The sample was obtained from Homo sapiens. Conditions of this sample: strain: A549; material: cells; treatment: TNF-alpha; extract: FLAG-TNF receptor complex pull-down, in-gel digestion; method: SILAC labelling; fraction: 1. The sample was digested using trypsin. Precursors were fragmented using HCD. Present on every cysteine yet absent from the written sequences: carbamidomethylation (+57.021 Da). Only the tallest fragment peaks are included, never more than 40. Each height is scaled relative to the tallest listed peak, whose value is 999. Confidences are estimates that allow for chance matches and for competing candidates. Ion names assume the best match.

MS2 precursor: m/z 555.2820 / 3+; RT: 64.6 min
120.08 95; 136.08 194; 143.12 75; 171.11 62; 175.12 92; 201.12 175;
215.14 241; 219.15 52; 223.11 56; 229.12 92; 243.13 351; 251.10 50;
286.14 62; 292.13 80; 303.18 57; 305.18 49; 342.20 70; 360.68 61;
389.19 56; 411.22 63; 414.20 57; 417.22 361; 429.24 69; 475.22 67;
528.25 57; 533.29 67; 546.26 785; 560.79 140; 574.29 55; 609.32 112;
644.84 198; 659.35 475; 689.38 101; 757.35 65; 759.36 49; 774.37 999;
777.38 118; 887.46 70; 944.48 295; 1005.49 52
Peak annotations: 175.12: y1 +R, 303.18: y2 +Q, 417.22: y3 +N, 546.26: y4 +E, 659.35: y5 +I, 774.37: y6 +D, 887.46: y7 +L, 944.48: y8 +G, 243.13: b2 +LE, 342.20: b3 +V, 429.24: b4 +S, 777.38: b7 +YQG, 1005.49: b9 +LD, 528.25: y4-H2O, 757.35: y6-NH3, 411.22: b4-H2O, 574.29: b5-H2O, 759.36: b7-H2O, 215.14: a2, 143.12: int. GL-CO, 171.11: int. GL, 201.12: int. EV-CO, 223.11: int. SY-CO, 229.12: int. EV, 251.10: int. SY, 286.14: int. GLD, 292.13: int. YQ, 414.20: int. QGLD, 136.08: imm(Y)
Likeliest peptide: LEVSYQGLDIENQR 99%
Elemental formula: C71H114N20O26; Theoretical neutral mass: 1662.8213 Da; Mass error: +1.7 ppm; Share of listed intensity explained: 84%; Bonds covered: 11 of 13; From protein: Girdin (CCDC88A, Q3V6T2); Residues whose order the peaks leave open: L1-E2, Y5-Q6